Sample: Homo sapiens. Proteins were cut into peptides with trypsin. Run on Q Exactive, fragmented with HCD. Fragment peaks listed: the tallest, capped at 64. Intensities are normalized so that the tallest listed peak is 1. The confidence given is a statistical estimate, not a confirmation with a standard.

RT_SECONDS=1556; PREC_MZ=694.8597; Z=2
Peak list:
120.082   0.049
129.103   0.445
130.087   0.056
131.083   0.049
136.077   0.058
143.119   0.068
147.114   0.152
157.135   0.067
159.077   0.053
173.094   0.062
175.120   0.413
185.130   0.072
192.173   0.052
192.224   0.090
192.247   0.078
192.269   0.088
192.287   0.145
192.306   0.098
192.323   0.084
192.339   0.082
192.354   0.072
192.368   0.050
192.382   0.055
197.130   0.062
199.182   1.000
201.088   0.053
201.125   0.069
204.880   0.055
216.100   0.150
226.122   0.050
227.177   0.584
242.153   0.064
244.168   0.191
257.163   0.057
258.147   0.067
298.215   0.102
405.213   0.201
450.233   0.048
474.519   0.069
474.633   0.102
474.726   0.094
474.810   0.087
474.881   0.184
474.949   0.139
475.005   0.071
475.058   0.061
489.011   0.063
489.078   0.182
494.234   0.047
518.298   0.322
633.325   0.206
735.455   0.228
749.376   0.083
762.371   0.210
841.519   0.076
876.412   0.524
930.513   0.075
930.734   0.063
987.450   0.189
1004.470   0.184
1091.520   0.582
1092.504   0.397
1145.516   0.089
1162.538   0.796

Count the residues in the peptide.
Residue count: 12.

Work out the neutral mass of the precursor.
Neutral mass = 2 × (m/z − 1.00728) = 1387.705 Da.

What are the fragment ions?
131.083 is internal AS-CO; 157.135 is internal LA-CO; 159.077 is internal AS; 175.120 is y1; 185.130 is internal LA; 199.182 is a2; 216.100 is internal SQ; 227.177 is b2; 298.215 is b3; 405.213 is y3; 518.298 is y4; 633.325 is y5; 762.371 is y6; 876.412 is y7; 987.450 is y8-NH3; 1004.470 is y8; 1145.516 is y10-NH3; 1162.538 is y10

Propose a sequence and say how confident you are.
LLASQNEDLTER
Estimated confidence: confident, 99%

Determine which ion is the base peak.
The peak at m/z 199.182 is a2: the first 2 residues (LL), charge 1+, minus CO.

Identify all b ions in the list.
b2 and b3.

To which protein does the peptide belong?
Protein SLX4IP (SLX4IP, Q5VYV7), residues 127 to 138.

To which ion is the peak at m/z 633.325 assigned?
m/z: 633.325 | Ion: y5 | Description: the last 5 residues (DLTER), charge 1+